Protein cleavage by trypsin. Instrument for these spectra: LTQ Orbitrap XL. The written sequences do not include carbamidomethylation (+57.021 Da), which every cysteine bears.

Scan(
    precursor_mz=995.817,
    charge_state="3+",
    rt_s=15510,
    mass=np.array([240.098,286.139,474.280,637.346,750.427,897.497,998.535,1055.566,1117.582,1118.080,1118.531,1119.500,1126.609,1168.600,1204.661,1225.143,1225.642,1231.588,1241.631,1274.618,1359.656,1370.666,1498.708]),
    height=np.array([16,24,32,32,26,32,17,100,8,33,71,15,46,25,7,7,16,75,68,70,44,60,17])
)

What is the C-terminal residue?
Arginine [R].

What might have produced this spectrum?
1. FCNFLGHELLQQQEDAGTFLYWIR: 0.99

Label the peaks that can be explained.
474.280  y3 +WIR
637.346  y4 +Y
750.427  y5 +L
897.497  y6 +F
998.535  y7 +T
1055.566  y8 +G
1126.609  y9 +A
1241.631  y10 +D
1370.666  y11 +E
1498.708  y12 +Q
1231.588  b10
1359.656  b11 +Q

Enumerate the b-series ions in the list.
b10 and b11.

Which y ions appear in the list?
y3, y4, y5, y6, y7, y8, y9, y10, y11 and y12.

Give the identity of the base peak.
The ion at m/z 1055.566 is y8, corresponding to the last 8 residues (GTFLYWIR), charge 1+.

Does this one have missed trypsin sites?
Missed cleavages: none.